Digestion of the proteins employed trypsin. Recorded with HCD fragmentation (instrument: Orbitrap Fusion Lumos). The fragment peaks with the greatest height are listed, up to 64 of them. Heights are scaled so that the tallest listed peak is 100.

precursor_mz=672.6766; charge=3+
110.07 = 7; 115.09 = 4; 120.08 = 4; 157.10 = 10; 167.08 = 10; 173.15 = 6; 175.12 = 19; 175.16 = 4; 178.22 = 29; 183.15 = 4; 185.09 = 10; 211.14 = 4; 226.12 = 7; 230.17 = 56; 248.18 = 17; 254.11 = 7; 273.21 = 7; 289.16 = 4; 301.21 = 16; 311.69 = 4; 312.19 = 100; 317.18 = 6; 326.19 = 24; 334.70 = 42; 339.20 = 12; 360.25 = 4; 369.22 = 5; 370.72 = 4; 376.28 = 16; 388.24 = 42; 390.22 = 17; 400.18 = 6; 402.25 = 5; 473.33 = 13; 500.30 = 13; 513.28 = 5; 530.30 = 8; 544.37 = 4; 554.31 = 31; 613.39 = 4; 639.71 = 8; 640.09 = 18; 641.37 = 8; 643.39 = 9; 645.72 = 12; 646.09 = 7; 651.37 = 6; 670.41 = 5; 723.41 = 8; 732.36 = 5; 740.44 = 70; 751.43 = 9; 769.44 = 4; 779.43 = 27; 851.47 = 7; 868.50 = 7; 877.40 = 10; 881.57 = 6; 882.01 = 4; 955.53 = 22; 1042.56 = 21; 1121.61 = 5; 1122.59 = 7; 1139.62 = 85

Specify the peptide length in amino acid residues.
The peptide is 16 residues long.

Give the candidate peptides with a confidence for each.
(tmt)-ASPS(ph)PQPSSQPLQINR
Chance of being right: 99%

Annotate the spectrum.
{"internal SP-CO": 157.10, "internal SP-H2O": 167.08, "y1+": 175.12, "internal PL-CO": 183.15, "internal SP": 185.09, "internal PL": 211.14, "internal PQ": 226.12, "intact tag": 230.17, "a1+": 273.21, "y2+": 289.16, "b1+": 301.21, "internal QPL": 339.20, "a2+": 360.25, "y6++": 370.72, "b2+": 388.24, "internal QPSS": 400.18, "y3+": 402.25, "y4-NH3+": 513.28, "y4+": 530.30, "b4-H3PO4+": 554.31, "y5+": 643.39, "b5-H3PO4+": 651.37, "y6-NH3+": 723.41, "y6+": 740.44, "b6-H3PO4+": 779.43, "y7-NH3+": 851.47, "y7+": 868.50, "b6+": 877.40, "y8+": 955.53, "y9+": 1042.56, "y10-H2O+": 1121.61, "y10-NH3+": 1122.59, "y10+": 1139.62}